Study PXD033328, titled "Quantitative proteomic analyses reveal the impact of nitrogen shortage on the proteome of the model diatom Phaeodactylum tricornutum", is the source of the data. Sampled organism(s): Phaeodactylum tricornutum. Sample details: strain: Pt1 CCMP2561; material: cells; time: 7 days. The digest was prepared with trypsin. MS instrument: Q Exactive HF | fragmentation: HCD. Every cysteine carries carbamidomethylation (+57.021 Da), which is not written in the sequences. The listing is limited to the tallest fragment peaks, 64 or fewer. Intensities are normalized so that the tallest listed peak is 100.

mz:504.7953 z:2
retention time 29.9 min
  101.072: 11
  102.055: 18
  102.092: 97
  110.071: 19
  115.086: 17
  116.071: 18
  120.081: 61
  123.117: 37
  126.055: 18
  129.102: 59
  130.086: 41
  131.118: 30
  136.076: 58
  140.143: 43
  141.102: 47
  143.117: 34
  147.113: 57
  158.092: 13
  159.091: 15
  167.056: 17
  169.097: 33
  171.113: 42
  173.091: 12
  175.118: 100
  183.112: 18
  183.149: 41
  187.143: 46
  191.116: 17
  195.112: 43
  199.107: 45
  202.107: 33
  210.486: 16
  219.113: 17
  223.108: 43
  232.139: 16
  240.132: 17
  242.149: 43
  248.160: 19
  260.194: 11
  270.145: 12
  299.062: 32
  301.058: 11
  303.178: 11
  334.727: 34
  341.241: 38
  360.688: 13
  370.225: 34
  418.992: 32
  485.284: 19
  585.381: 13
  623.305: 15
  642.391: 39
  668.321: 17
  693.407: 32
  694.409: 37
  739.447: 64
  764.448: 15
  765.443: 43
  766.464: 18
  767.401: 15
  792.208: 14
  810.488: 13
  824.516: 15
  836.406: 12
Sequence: TPAPPTGLVR (90%)
Mods: none; Formula: C45H77N13O13; Calculated mass: 1007.5764 Da; Mass error: -0.3 ppm; Matched intensity: 20%; Backbone bonds with an ion: 4 of 9; Source protein: PhoD-like phosphatase metallophosphatase domain-containing protein (PTTT1_LOCUS54921, A0A8J9SJM4); Residues: 456-465; Protein's organism: Phaeodactylum tricornutum; Observed mass: 1007.576 Da
Annotated peaks:
* 175.118 = y1 +R
* 642.391 = y6
* 739.447 = y7 +P
* 370.225 = y7++
* 199.107 = b2 +TP
* 270.145 = b3 +A
* 158.092 = y1-NH3
* 171.113 = a2
* 242.149 = a3